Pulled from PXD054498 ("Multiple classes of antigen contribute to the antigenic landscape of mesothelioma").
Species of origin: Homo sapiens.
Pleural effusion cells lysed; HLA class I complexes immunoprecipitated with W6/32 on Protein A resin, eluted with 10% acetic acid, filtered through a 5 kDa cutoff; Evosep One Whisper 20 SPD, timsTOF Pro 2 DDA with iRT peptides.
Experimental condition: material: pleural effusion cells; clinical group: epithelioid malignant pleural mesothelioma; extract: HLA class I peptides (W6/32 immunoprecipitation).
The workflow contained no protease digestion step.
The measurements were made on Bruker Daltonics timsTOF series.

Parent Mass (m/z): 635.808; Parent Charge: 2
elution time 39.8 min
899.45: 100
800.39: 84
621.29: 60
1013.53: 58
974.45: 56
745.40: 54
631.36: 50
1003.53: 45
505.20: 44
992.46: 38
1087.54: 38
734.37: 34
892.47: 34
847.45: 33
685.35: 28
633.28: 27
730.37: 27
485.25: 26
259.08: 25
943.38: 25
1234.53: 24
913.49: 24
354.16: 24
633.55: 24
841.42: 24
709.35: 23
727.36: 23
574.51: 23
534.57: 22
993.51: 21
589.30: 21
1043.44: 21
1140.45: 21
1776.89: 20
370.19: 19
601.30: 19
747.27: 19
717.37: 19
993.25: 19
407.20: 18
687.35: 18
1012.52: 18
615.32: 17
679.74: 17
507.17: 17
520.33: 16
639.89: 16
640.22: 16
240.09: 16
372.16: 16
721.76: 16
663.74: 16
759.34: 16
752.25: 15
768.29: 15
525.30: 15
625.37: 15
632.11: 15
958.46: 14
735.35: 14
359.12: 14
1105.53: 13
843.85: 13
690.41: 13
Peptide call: EEIVDKYDLF (confidence 0.99)
Mods: none
Elemental formula: C59H87N11O20
Calculated monoisotopic mass: 1269.6129 Da
Explained intensity: 25%
Bonds covered: 6 of 9
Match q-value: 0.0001
From protein: Calumenin (CALU, O43852)
Organism: Homo sapiens
Observed mass: 1269.601 Da
Fragment ions:
y5: 685.35
y6: 800.39
y7: 899.45
y8: 1012.52
b2: 259.08
b8: 992.46
b9: 1105.53
b3-H2O: 354.16
b8-H2O: 974.45
b9-H2O: 1087.54